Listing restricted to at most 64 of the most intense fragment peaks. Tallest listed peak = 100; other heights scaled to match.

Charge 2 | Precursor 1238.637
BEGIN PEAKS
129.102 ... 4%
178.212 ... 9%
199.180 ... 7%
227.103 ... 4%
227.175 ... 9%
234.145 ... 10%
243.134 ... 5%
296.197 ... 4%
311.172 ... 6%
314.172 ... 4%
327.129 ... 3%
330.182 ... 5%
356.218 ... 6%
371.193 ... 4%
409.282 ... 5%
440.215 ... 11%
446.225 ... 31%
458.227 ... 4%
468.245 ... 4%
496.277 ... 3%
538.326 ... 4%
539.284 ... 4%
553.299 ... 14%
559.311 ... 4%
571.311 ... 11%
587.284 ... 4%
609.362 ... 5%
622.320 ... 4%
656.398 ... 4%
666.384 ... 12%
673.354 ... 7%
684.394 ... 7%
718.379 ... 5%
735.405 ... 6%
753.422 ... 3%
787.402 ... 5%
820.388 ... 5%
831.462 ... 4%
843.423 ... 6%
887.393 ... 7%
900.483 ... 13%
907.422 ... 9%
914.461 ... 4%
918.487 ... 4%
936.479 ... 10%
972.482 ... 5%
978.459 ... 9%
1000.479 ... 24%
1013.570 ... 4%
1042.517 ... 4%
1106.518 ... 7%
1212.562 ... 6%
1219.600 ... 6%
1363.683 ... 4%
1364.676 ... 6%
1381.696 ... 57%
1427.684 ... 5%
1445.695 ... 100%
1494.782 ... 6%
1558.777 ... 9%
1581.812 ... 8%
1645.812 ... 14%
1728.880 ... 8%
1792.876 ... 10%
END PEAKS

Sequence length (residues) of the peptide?
Residue count: 23.

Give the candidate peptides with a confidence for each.
#1 ILEAGSLFSIPEIQASM(ox)NLPDSK (99%)

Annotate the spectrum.
mz,ion
234.145,y_2+
446.225,y_4+
559.311,y_5+
673.354,y_6+
820.388,y_7+
907.422,y_8+
978.459,y_9+
1106.518,y_10+
1219.600,y_11+
1445.695,y_13+
1558.777,y_14+
1645.812,y_15+
1792.876,y_16+
227.175,b_2+
356.218,b_3+
571.311,b_6+
684.394,b_7+
831.462,b_8+
918.487,b_9+
129.102,y_1-H2O+
843.423,y_8-CH4SO+
914.461,y_9-CH4SO+
1042.517,y_10-CH4SO+
1381.696,y_13-CH4SO+
1427.684,y_13-H2O+
1494.782,y_14-CH4SO+
1581.812,y_15-CH4SO+
1728.880,y_16-CH4SO+
553.299,b_6-H2O+
666.384,b_7-H2O+
900.483,b_9-H2O+
1013.570,b_10-H2O+
199.180,a_2+
656.398,a_7+
227.103,internal PE
243.134,internal LE
314.172,internal LEA
371.193,internal EIQ
440.215,internal NLPD
468.245,internal PEIQ
539.284,internal PEIQA